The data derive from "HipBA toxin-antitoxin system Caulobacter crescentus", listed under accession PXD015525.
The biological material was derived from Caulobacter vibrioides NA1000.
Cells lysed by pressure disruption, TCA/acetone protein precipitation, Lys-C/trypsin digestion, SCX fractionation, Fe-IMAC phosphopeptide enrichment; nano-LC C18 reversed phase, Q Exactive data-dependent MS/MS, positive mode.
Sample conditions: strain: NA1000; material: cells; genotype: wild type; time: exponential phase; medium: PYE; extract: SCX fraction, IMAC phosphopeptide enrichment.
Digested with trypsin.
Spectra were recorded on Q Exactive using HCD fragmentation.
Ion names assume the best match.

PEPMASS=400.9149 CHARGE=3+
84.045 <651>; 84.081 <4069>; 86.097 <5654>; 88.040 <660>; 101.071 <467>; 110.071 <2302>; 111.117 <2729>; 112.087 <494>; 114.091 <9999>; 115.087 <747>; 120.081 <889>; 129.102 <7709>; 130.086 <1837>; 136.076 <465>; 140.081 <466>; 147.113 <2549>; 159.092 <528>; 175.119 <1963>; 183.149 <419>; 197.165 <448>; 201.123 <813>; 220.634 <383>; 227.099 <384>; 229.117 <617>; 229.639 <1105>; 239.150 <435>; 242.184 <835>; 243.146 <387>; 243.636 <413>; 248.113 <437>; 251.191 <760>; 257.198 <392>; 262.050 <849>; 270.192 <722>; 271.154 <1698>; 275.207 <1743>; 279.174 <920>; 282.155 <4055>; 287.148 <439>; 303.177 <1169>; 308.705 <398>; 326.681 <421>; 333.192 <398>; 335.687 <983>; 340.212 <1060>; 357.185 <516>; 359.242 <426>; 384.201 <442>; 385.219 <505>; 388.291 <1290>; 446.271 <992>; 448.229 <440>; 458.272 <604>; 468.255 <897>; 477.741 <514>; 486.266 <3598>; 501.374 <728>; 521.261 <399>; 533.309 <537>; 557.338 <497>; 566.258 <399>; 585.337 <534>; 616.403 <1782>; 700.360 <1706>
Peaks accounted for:
  147.11 y1 +K
  275.21 y2 +K
  388.29 y3 +I
  501.37 y4 +L
  251.19 y4 2+
  616.40 y5 +D
  308.71 y5 2+
  385.22 b3 +VRE
  486.27 b4 +T
  243.64 b4 2+
  585.34 b5 +V
  700.36 b6 +D
  129.10 y1-H2O
  130.09 y1-NH3
  257.20 y2-H2O
  239.15 b2-NH3
  120.08 b2-NH3 2+
  468.26 b4-H2O
  458.27 a4
  557.34 a5
  84.05 immonium E-H2O
  84.08 immonium K-NH3
  86.10 immonium L/I
  88.04 immonium D
  112.09 immonium R-NH3
Possible identities:
- VRETVDLIKK (0.99)
Elemental formula: C53H97N15O16; Mass error: -0.7 ppm; Backbone bonds with an ion: 7 of 9; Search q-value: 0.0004; Source protein: 4-hydroxy-2-oxoglutarate aldolase/2-dehydro-3-deoxyphosphogluconate aldolase (CCNA_01562, A0A0H3C6Y5); Location: 210-219; Protein's organism: Caulobacter vibrioides; Neutral mass: 1199.723 Da; Order not shown by the fragments: V1-E3